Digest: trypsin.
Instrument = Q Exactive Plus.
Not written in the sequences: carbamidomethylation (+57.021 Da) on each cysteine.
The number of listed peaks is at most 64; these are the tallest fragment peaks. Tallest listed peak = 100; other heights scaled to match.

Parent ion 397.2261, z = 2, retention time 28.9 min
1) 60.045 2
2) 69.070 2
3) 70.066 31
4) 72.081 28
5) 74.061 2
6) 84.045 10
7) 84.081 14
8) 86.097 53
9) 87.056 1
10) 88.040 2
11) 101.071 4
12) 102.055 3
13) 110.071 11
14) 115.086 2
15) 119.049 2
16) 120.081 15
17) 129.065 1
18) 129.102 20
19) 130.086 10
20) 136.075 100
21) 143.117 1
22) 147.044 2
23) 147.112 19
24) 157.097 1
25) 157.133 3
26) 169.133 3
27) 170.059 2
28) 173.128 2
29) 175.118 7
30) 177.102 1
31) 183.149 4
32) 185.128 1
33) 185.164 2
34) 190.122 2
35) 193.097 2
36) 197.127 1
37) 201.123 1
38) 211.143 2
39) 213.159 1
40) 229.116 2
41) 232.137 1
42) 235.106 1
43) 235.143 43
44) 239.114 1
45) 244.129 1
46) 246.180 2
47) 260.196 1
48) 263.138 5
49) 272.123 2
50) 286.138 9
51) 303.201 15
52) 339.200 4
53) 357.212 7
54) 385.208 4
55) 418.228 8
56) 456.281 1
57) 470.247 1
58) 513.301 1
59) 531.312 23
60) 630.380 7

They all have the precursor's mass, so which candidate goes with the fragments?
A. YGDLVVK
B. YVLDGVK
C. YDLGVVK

Answer: B
Count of matched b and y ions: 3 for A, 7 for B and 3 for C.

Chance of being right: 99%
Ion assignments: 147.112 [y1], 246.180 [y2], 303.201 [y3], 418.228 [y4], 531.312 [y5], 630.380 [y6], 263.138 [b2], 129.102 [y1-18], 130.086 [y1-17], 513.301 [y5-18], 235.143 [a2], 157.097 [int(GV)], 185.164 [int(VL-28)], 201.123 [int(LD-28)], 213.159 [int(VL)], 229.116 [int(LD)], 272.123 [int(DGV)], 286.138 [int(LDG)], 385.208 [int(VLDG)], 72.081 [immonium V], 84.081 [immonium K-17], 86.097 [immonium L/I], 88.040 [immonium D], 136.075 [immonium Y]